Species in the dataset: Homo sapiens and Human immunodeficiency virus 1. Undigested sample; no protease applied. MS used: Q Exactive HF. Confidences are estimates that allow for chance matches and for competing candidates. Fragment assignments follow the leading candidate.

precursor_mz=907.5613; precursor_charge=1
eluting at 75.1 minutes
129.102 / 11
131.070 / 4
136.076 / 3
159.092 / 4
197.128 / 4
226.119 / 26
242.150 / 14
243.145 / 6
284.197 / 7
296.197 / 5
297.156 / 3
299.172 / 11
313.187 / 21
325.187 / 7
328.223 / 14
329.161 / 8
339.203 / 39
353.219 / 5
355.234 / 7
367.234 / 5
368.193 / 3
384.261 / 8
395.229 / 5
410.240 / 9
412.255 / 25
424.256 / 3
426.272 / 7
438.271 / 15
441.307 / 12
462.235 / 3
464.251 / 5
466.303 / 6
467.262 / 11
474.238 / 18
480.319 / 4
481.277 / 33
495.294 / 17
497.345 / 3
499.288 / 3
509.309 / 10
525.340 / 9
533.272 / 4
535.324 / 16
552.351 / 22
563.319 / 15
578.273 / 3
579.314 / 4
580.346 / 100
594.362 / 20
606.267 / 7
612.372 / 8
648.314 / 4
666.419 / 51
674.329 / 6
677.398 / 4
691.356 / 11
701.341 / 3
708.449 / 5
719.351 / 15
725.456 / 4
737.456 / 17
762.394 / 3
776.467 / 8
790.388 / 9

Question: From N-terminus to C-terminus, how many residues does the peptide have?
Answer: 9 residues in total.

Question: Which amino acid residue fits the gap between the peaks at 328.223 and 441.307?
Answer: The spacing comes out at 113.084. That corresponds to leucine or isoleucine (L/I), residue mass 113.084.

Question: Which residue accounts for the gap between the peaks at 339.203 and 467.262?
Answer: The step is 128.059; glutamine (Q) has residue mass 128.059 and matches it.

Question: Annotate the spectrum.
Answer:
y3 +PVL: 328.22
y4 +L: 441.31
y6 +PQ: 666.42
y7 +A: 737.46
b3 +VAA: 242.15
b4 +P: 339.20
b5 +Q: 467.26
b6 +L: 580.35
b7 +P: 677.40
b8 +V: 776.47
b6-NH3: 563.32
a6: 552.35
int APQ: 297.16
int AAPQ: 368.19
int APQL: 410.24
int QLPV: 438.27
int PQLPV: 535.32

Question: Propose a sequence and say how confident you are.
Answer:
#1 VAAPQLPVL 99%

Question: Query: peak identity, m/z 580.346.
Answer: The ion b6 gives the peak at m/z 580.346; it corresponds to the first 6 residues (VAAPQL), charge 1+.

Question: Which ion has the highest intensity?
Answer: The signal at m/z 580.346 is annotated b6: the first 6 residues (VAAPQL), charge 1+.

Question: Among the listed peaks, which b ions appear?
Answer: b3, b4, b5, b6, b7 and b8.

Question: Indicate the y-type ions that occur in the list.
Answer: y3, y4, y6 and y7.